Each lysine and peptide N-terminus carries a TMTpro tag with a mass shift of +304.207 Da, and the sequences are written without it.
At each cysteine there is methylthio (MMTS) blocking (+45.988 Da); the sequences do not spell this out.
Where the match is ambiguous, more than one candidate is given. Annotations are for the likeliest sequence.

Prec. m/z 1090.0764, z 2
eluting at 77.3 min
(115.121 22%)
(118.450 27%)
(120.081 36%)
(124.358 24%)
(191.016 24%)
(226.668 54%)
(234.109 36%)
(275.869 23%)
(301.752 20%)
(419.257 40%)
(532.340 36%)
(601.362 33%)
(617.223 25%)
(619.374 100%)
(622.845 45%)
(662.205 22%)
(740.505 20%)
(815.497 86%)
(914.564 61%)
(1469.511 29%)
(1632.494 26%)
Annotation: 234.109 = y2 +SQ | 419.257 = b1 +N | 532.340 = b2 +L | 619.374 = b3 +S | 815.497 = b5 +PV | 914.564 = b6 +V | 601.362 = b3-H2O | 120.081 = imm F
Matches:
1) NLSPVVSNELLEQAFSQ - 90%
Chemical formula: C90[13C]7H156N22[15N]2O32 | Calculated monoisotopic mass: 2178.1493 Da | Mass error: -5.1 ppm | Intensity explained: 54% | Bonds covered: 6 of 16 | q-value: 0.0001 | Protein match: Paraspeckle component 1 (PSPC1, Q8WXF1) | Species: Homo sapiens | Specificity: one end was not made by the enzyme | Residues whose order the peaks leave open: P4-V5, S7-F15, S16-Q17

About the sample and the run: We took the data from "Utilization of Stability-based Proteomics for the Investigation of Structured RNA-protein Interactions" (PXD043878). Sample source (organism): Homo sapiens. Conditions of this sample: strain: LNCaP; material: nuclear lysate. Peptides were produced with trypsin as the protease. MS/MS on Orbitrap Exploris 480, fragmentation by HCD.